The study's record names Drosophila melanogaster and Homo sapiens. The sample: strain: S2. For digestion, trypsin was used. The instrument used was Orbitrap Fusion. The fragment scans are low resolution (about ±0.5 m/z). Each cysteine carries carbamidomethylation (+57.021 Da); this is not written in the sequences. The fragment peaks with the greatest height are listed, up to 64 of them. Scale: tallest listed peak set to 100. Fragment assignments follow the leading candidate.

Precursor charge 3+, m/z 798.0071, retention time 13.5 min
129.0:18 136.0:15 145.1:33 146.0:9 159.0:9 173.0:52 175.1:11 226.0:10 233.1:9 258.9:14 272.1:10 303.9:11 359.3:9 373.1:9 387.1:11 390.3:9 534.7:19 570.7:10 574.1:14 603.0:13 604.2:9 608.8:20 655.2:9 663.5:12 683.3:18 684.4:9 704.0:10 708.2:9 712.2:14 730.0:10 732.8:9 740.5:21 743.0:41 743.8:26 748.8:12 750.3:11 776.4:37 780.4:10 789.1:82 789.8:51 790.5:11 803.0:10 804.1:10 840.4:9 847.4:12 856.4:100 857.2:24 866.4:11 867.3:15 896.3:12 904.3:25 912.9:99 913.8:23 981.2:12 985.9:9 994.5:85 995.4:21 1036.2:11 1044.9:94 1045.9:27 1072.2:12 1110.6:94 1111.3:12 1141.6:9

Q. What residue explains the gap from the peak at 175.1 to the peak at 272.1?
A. With a residue mass of 97.1, proline (P) matches the gap of 97.0.

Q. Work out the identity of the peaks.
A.
imm(Y): 136.0
a2: 145.1
b2: 173.0
y1: 175.1
y2: 272.1
y8++: 534.7
y10++: 683.3
y12++: 776.4
y13++: 856.4
y14++: 912.9
y15++: 994.5
y16++: 1044.9
y17++: 1110.6

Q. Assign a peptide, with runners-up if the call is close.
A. TAMTYICGECHHENEMRPR (0.99)

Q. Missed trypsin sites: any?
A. No.

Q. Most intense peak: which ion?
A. The peak at m/z 856.4 is assigned to y13++, which represents the last 13 residues (CGECHHENEMRPR), charge 2+.

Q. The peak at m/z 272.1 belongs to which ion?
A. The annotation at m/z 272.1 is y2, which stands for the last 2 residues (PR), charge 1+.

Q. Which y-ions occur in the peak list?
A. y1, y2, y8, y10, y12, y13, y14, y15, y16 and y17.